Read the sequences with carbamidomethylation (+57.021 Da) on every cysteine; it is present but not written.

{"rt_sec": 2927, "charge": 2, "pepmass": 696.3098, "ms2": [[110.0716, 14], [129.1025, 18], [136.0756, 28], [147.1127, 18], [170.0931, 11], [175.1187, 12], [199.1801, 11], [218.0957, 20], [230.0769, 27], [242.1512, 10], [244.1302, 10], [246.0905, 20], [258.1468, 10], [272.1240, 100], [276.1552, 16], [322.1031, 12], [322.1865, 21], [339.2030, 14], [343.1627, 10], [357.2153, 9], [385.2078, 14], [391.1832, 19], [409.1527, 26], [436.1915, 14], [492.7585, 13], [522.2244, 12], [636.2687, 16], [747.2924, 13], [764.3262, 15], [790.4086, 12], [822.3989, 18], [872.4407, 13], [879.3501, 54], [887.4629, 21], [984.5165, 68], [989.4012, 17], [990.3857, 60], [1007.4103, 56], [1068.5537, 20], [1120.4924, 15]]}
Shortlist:
1. [Carbamyl]-DLIQDQNMDEK	near certain
Modified residues: carbamylation on the N-terminus
Calculated mass: 1390.6035 Da
From protein: Pinin (PNN, Q9H307)
Position in protein: 127-137
Protein's organism: Homo sapiens
Precursor neutral mass: 1390.605 Da
Stretches of unproven order: D1-L2
Peaks accounted for: y1-18 at 129.10, y1 at 147.11, internal NM-28 at 218.10, internal IQ at 242.15, a2 at 244.13, internal NM at 246.09, y2-18 at 258.15, b2 at 272.12, y2 at 276.16, a3 at 357.22, b3 at 385.21, y3 at 391.18, y4 at 522.22, y5 at 636.27, y6-17 at 747.29, y6 at 764.33, y7 at 879.35, y8-18 at 989.40, y8-17 at 990.39, y8 at 1007.41, y9 at 1120.49

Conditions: Species sampled: Homo sapiens. Digestion: trypsin. Fragmentation type: HCD.